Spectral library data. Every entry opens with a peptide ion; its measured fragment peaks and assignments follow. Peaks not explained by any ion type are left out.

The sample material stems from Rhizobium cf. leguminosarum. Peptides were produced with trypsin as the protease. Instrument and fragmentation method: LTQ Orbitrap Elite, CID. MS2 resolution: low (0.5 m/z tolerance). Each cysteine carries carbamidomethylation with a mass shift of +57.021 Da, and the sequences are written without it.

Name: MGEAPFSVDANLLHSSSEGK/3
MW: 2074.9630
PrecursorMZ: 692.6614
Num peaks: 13
317.94 7 b3
389.01 14 b4
390.03 3 b4 isotope
563.50 10 y16+++ or y11-NH3++
615.25 3 b6-H2O
633.27 6 b6
722.27 4 y14++
795.94 4 y15++
844.37 100 y8
844.89 86 y16++
880.30 29 y17++
944.37 16 y18++
973.38 35 y19++
Certainty: 99%

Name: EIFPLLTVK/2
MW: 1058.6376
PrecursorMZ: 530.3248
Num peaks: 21
224.91 3 b2-H2O
242.97 5 b2
245.92 4 y2
335.50 64 y6++
347.02 34 y3
372.00 36 b3-H2O
390.02 6 b3
409.09 42 y7++
460.10 12 y4
521.17 71 precursor-H2O++
555.21 4 y5-H2O
573.18 7 y5
574.11 3 y5 isotope
582.12 18 b5-H2O
670.28 100 y6
671.43 10 y6 isotope
695.19 28 b6-H2O
696.39 2 b6-H2O isotope
796.33 4 b7-H2O
817.36 27 y7
818.38 4 y7 isotope
Certainty: 98%